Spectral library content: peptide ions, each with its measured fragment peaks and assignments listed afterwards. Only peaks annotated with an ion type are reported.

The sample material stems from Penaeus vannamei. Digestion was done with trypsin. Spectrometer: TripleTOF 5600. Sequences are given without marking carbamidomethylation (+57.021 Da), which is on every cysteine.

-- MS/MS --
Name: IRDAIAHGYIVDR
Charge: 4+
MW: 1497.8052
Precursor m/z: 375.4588
{110.072, 0.07} imm. H; {136.076, 0.02} imm. Y; {175.120, 0.14} y1; {209.105, 0.05} internal-AH; {253.168, 0.03} b2-NH3
{273.121, 0.07} y2-NH3; {290.147, 0.79} y2; {372.193, 0.02} y3-NH3; {385.219, 0.09} b3; {389.217, 1.00} y3
{389.220, 0.05} b7++; {428.261, 0.06} a4; {456.258, 0.24} b4; {502.292, 0.04} y4; {541.348, 0.06} a5
{569.334, 0.04} b5; {640.378, 0.26} b6; {722.383, 0.18} y6; {806.464, 0.04} a8; {834.461, 0.54} b8
{859.444, 0.04} y7; {930.484, 0.23} y8; {969.528, 0.36} a9; {979.507, 0.02} b9-H2O; {997.524, 0.99} b9
{1043.559, 0.10} y9; {1082.609, 0.12} a10; {1110.606, 0.84} b10; {1385.731, 0.08} y12; {1498.823, 0.46} precursor
P(correct): 0.99

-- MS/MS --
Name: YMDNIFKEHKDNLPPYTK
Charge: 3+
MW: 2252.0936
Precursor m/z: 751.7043
{129.101, 0.13} y1-H2O; {136.077, 0.34} imm. Y; {230.077, 0.17} internal-DN; {248.160, 0.17} y2; {267.118, 0.55} a2
{295.115, 0.12} b2; {358.175, 0.10} internal-KDN; {410.135, 0.10} b3; {508.277, 0.20} y4; {524.182, 0.09} b4
{587.316, 0.12} y5-H2O; {605.330, 0.60} y5; {832.463, 0.06} y7; {947.468, 0.09} y8; {979.999, 0.25} y16++
{1075.579, 0.08} y9; {1212.627, 0.09} y10; {1306.619, 0.08} b10; {1616.843, 0.19} y13; {1940.949, 0.07} y16-H2O
{2253.091, 1.00} precursor
P(correct): 0.99

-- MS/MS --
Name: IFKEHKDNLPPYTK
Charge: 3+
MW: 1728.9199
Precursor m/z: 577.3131
{120.081, 0.30} imm. F; {129.102, 0.42} y1-H2O; {147.112, 0.19} y1; {233.165, 1.00} a2; {248.162, 0.56} y2
{261.160, 0.28} b2; {358.168, 0.18} internal-KDN; {395.200, 0.19} internal-KEH; {411.221, 0.19} y3; {508.267, 0.44} y4
{523.295, 0.19} internal-KEHK; {563.304, 0.42} b9++; {587.318, 0.32} y5-H2O; {605.332, 0.28} y5; {832.458, 0.21} y7
{947.484, 0.43} y8; {1012.535, 0.22} b8; {1075.562, 0.21} y9; {1222.637, 0.25} b10; {1323.668, 0.18} y11-H2O
{1341.674, 0.37} y11; {1451.735, 0.21} y12-H2O; {1469.765, 0.33} y12; {1482.788, 0.18} b12; {1616.826, 0.94} y13
P(correct): 0.99

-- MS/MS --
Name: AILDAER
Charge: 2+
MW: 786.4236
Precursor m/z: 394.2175
{157.131, 0.27} a2; {175.119, 0.07} y1; {185.129, 0.27} b2; {304.165, 0.05} y2; {375.197, 0.22} y3
{484.281, 0.05} b5; {490.228, 0.35} y4; {603.307, 1.00} y5; {787.435, 0.13} precursor
P(correct): 0.99

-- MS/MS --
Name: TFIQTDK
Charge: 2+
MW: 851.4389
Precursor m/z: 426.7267
{120.081, 0.05} imm. F; {221.130, 0.87} a2; {242.152, 0.03} internal-IQ; {249.124, 0.25} b2; {262.143, 0.09} y2
{363.186, 0.19} y3; {473.238, 0.07} b4-NH3; {474.222, 0.11} y4-NH3; {490.261, 0.10} b4; {491.252, 0.27} y4
{586.318, 0.04} y5-H2O; {604.330, 1.00} y5; {751.401, 0.14} y6
P(correct): 0.99

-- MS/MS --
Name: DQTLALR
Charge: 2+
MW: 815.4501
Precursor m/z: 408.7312
{175.121, 0.05} y1; {215.141, 0.01} internal-TL; {216.098, 0.02} a2; {226.084, 0.05} b2-H2O; {227.066, 0.10} b2-NH3
{244.094, 0.26} b2; {271.178, 0.03} y2-NH3; {286.177, 0.02} internal-TLA; {288.203, 0.08} y2; {327.133, 0.05} b3-H2O
{328.116, 0.02} b3-NH3; {345.140, 0.07} b3; {359.240, 0.34} y3; {472.324, 0.37} y4; {556.351, 0.02} y5-NH3
{573.372, 1.00} y5; {683.425, 0.05} y6-H2O
P(correct): 0.99